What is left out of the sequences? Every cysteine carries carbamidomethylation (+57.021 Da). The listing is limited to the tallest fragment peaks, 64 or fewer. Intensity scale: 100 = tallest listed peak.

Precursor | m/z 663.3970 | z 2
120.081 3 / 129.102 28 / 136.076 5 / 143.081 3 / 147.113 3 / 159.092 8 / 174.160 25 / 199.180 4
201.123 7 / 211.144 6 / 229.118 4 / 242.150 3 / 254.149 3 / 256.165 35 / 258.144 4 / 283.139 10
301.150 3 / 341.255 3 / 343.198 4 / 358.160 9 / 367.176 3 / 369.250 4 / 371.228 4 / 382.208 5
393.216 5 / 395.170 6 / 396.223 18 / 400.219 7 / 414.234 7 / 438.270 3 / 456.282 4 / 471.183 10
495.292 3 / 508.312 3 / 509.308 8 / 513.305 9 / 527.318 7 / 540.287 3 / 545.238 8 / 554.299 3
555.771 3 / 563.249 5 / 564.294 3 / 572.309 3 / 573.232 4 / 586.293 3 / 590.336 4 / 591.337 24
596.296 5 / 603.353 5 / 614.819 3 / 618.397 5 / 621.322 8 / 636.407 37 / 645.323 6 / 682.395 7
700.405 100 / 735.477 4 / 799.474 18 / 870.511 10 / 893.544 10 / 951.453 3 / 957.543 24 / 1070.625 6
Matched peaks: 147.113 is y1 +K, 393.216 is y3 +M(+15.99)V, 603.353 is y5 +PL, 700.405 is y6 +P, 799.474 is y7 +V, 870.511 is y8 +A, 957.543 is y9 +S, 1070.625 is y10 +I, 143.081 is b2 +AA, 256.165 is b3 +I, 369.250 is b4 +I, 456.282 is b5 +S, 527.318 is b6 +A, 129.102 is y1-H2O, 636.407 is y6-CH4SO, 735.477 is y7-CH4SO, 893.544 is y9-CH4SO, 438.270 is b5-H2O, 509.308 is b6-H2O, 341.255 is a4, 201.123 is IS internal, 211.144 is PL internal, 258.144 is SAV internal, 371.228 is ISAV internal, 554.299 is PPLM(+15.99)V internal
Proposed peptide: AAIISAVPPLM(+15.99)VK (near certain)
Modifications: oxidation on M11 | Molecular formula: C61H108N14O16S | Share of listed intensity explained: 58% | Backbone bonds with an ion: 9 of 12 | Order taken from the database: P9-L10, M11-V12

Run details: Cleaved with trypsin. What were the spectra measured on? Q Exactive HF.